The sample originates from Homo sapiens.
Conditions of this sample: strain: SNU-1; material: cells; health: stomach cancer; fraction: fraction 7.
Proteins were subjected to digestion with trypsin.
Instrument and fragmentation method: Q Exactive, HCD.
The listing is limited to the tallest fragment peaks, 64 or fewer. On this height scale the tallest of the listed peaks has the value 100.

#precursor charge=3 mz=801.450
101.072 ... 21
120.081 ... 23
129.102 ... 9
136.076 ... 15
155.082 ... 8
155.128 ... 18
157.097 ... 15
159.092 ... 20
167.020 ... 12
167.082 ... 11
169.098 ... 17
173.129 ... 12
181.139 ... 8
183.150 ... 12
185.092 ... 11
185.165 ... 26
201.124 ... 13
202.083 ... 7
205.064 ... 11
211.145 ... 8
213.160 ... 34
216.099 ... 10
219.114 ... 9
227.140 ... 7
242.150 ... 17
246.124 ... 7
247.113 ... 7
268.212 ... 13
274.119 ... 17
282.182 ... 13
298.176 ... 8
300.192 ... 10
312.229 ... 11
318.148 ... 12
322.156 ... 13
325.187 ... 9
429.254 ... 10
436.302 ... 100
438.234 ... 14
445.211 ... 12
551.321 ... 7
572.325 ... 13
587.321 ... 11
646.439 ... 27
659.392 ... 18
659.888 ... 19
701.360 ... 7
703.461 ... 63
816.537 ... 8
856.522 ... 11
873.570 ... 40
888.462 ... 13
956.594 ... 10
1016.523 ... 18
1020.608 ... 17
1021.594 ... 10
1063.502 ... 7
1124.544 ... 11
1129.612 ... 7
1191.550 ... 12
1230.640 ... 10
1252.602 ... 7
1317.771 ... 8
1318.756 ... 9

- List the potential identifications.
  IVSWSQVGVEPSIM(ox)GIGPIPAIK(+8) - 99%

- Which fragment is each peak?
  101.072 = imm. Q; 129.102 = int(VG-28); 155.082 = int(GP); 155.128 = y1; 157.097 = int(VG); 159.092 = imm. W; 167.082 = int(PS-18); 169.098 = int(PA); 173.129 = int(SI-28); 183.150 = int(PI-28); 185.092 = int(PS); 185.165 = a2; 201.124 = int(SI); 205.064 = int(M(ox)G); 211.145 = int(PI); 213.160 = b2; 216.099 = int(SQ); 246.124 = int(SW-28); 268.212 = y2; 274.119 = int(SW); 282.182 = b3-18; 298.176 = int(PSI); 300.192 = b3; 318.148 = int(IM(ox)G); 325.187 = int(GIGP); 436.302 = y4; 445.211 = int(PSIM(ox)); 646.439 = y6; 659.392 = y13^2+; 659.888 = y13^2+ isotope; 701.360 = b6; 703.461 = y7; 873.570 = y9; 1020.608 = y10; 1317.771 = y13